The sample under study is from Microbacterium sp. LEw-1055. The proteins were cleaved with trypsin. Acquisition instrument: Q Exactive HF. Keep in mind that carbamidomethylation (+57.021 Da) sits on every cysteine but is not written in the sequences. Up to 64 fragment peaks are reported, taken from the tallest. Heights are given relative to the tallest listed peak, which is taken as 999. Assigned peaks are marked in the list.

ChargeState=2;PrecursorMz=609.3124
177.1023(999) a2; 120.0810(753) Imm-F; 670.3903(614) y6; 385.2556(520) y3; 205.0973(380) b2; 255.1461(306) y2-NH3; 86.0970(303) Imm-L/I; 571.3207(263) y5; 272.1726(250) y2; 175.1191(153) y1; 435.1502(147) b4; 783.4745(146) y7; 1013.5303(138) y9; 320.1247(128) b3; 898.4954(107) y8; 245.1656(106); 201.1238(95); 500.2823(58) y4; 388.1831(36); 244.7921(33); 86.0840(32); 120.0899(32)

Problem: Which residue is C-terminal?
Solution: Arginine, written R.

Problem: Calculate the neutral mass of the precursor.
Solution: Take the m/z, subtract 1.00728, multiply what remains by 2, and you get 1216.610 Da.

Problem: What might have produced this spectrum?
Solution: GFDDIVADLPR
Certainty: 99%

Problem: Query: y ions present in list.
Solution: y1, y2, y3, y4, y5, y6, y7, y8 and y9.